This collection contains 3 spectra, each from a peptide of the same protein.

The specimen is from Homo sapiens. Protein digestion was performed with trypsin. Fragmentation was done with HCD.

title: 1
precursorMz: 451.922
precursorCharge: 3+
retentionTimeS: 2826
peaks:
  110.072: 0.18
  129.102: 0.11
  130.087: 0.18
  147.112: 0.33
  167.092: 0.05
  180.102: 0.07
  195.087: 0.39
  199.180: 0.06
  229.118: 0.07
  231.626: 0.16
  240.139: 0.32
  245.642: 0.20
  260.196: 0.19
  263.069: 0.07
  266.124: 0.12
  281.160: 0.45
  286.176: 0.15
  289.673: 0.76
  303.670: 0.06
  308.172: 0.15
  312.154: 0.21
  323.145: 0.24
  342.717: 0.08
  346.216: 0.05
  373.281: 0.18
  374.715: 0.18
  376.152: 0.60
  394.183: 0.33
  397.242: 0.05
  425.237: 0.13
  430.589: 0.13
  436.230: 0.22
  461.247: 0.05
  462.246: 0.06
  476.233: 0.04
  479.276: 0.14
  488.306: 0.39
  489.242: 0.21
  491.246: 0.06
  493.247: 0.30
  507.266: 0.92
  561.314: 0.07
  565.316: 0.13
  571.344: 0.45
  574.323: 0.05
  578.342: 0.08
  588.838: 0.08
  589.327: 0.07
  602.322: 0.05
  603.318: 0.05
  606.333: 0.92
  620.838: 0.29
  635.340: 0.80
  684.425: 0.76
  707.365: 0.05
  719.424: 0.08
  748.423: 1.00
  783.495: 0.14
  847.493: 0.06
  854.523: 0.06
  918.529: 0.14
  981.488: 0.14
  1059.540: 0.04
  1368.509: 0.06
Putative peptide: IGHQAVLM[Oxidation]DLIK
Assignment confidence: 0.99
Identified fragments:
  748.423 y6
  507.266 b5
  606.333 b6
  635.340 y5
  684.425 y6-64
  376.152 internal-LM[Oxidation]D
  571.344 y5-64
  488.306 y4
  195.087 internal-GH
  147.112 y1
  394.183 internal-GHQA
  620.838 y11^2
  323.145 internal-GHQ
  436.230 b4
  260.196 y2
  373.281 y3
  110.072 immonium H
  374.715 y6^2
  130.087 y1-17
  308.172 b3
  783.495 y7-64
  918.529 y8
  981.488 b9
  430.589 precursor-64^3
  266.124 internal-HQ
  129.102 y1-18
  719.424 b7
  578.342 a6
  342.717 y6-64^2
  588.838 y11-64^2
  263.069 internal-M[Oxidation]D
  229.118 internal-DL
  303.670 b6^2
  847.493 y7
  491.246 b9^2
  167.092 internal-GH-28

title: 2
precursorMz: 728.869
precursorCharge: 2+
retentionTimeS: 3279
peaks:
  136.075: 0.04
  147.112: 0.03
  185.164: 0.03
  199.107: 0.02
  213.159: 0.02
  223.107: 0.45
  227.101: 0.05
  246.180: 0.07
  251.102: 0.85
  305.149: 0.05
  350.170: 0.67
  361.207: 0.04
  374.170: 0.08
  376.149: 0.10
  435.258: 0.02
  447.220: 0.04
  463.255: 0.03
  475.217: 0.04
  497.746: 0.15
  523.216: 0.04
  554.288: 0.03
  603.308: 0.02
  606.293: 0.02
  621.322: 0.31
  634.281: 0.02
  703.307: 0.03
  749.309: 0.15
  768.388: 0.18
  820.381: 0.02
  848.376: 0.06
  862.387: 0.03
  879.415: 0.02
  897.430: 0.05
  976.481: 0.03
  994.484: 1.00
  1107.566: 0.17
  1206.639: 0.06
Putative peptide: SYVLPEFPYDVK
Assignment confidence: 0.99
Identified fragments:
  994.484 y8
  251.102 b2
  350.170 b3
  223.107 a2
  621.322 y5
  768.388 y6
  1107.566 y9
  497.746 y8^2
  749.309 internal-PEFPYD
  376.149 internal-PYD
  374.170 internal-PEF
  246.180 y2
  1206.639 y10
  227.101 internal-PE
  897.430 y7
  475.217 internal-PYDV
  523.216 internal-FPYD
  361.207 y3
  136.075 immonium Y
  463.255 b4
  185.164 internal-VL-28
  147.112 y1
  976.481 y8-18
  554.288 y9^2
  213.159 internal-VL
  634.281 internal-PEFPY
  603.308 y5-18
  199.107 internal-PE-28
  435.258 a4
  879.415 y7-18

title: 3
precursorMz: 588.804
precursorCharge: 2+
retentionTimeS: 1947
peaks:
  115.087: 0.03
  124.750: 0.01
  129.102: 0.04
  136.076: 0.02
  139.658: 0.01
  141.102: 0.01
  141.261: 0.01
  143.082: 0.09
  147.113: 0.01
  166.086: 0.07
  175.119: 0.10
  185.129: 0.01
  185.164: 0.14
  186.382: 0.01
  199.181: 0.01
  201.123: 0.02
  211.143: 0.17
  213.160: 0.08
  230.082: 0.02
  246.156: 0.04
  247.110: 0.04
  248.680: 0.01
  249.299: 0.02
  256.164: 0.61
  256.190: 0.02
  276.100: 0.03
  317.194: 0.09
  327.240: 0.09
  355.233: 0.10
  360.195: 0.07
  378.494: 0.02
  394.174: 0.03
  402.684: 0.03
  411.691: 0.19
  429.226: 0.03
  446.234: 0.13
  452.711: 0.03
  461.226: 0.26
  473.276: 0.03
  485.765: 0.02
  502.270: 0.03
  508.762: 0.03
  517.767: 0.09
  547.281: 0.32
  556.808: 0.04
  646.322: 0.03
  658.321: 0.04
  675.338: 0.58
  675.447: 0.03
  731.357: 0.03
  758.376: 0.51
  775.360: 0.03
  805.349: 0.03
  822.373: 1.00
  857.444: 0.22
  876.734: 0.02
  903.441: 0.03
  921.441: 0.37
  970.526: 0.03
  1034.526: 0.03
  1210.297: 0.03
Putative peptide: AALVM[Oxidation]QTEAAR
Assignment confidence: 0.99
Identified fragments:
  822.373 y7
  256.164 b3
  675.338 y6
  758.376 y7-64
  921.441 y8
  547.281 y5
  461.226 y8^2
  857.444 y8-64
  411.691 y7^2
  185.164 internal-LV-28
  446.234 y4
  175.119 y1
  355.233 b4
  317.194 y3
  517.767 y9^2
  327.240 a4
  143.082 b2
  213.160 internal-LV
  360.195 internal-LVM[Oxidation]
  556.808 precursor-64^2
  246.156 y2
  247.110 internal-VM[Oxidation]
  429.226 y8-64^2
  276.100 internal-M[Oxidation]Q
  1034.526 y9
  508.762 y9-18^2
  115.087 a2
  402.684 y7-18^2
  502.270 b5
  805.349 y7-17
  970.526 y9-64
  452.711 y8-17^2
  903.441 y8-18
  485.765 y9-64^2
  185.129 internal-AL

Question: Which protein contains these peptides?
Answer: Sterile alpha motif domain-containing protein 3 (SAMD3, Q8N6K7).

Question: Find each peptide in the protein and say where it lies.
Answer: IGHQAVLMDLIK (50-61), AALVMQTEAAR (79-89), SYVLPEFPYDVK (146-157).

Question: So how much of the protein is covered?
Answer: Out of 520 residues, 35; that is 7%.